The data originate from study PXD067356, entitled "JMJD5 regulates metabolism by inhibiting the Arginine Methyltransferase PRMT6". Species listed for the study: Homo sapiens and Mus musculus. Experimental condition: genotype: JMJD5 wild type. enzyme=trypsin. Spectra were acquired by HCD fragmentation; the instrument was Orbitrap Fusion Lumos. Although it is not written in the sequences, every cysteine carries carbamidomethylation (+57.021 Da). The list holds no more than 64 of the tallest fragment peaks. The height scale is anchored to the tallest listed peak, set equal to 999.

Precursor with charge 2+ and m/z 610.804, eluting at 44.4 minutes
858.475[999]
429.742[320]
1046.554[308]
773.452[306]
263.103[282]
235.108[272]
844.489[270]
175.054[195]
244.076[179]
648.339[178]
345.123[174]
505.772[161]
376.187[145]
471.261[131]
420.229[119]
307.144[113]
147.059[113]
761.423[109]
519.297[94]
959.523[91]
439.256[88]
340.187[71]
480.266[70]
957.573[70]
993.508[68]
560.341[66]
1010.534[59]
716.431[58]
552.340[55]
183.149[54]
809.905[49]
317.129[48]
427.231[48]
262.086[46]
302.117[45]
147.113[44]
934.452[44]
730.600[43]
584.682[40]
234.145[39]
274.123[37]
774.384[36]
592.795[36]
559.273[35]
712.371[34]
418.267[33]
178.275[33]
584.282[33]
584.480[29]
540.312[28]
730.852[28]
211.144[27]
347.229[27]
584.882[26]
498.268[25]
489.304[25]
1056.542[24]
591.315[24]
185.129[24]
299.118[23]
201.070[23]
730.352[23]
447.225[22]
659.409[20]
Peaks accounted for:
y7+: 858.48
y7++: 429.74
y9+: 1046.55
b1+: 175.05
b2-H2O+: 244.08
y5+: 648.34
b3-H2O+: 345.12
y8-H2O++: 471.26
y3+: 420.23
y2+: 307.14
a1+: 147.06
y6+: 761.42
y4+: 519.30
y8+: 959.52
internal PIEV: 439.26
internal PIE: 340.19
y8++: 480.27
internal PIEVL: 552.34
internal PI-CO: 183.15
b2+: 262.09
y1+: 147.11
internal LC: 274.12
internal PIEVLC: 712.37
internal PI: 211.14
Match: [+43.0058]-MSTPIEVLCK
Chance of being right: 0.90
Molecular formula: C51H89N13O17S2
Bonds covered: 9 of 9
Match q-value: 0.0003
Measured neutral mass: 1219.593 Da
Residues whose order the peaks leave open: none